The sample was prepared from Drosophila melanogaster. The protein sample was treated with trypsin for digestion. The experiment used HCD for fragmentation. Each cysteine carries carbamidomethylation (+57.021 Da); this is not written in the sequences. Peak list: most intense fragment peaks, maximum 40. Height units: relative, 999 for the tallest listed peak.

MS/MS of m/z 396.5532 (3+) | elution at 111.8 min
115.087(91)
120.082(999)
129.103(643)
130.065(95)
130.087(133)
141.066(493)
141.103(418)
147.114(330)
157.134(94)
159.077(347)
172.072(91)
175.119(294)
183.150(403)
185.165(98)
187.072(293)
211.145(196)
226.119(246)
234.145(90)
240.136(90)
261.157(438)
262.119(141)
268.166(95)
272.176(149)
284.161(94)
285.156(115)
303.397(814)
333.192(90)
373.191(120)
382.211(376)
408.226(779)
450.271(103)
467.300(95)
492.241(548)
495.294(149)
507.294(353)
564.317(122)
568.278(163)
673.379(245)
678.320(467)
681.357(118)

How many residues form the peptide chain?
It has 11 residues.

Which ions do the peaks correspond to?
{"147.114": "y1 +K", "261.157": "y2 +N", "408.226": "y3 +F", "507.294": "y4 +V", "187.072": "b2 +AD", "568.278": "b6", "681.357": "b7 +L", "129.103": "y1-H2O", "130.087": "y1-NH3", "159.077": "a2", "268.166": "int PLG", "285.156": "int LGN", "382.211": "int PLGN", "495.294": "int PLGNL", "120.082": "imm F"}

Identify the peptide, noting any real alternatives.
ADPLGNLVFNK (0.99)

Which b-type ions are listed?
b2, b6 and b7.

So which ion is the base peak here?
That's imm F at m/z 120.082, in other words the immonium ion of phenylalanine.

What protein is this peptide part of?
Succinyl-CoA:3-ketoacid-coenzyme A transferase, mitochondrial (Scot, Q9W058), residues 209 to 219; number of other genes with the same peptide: 1.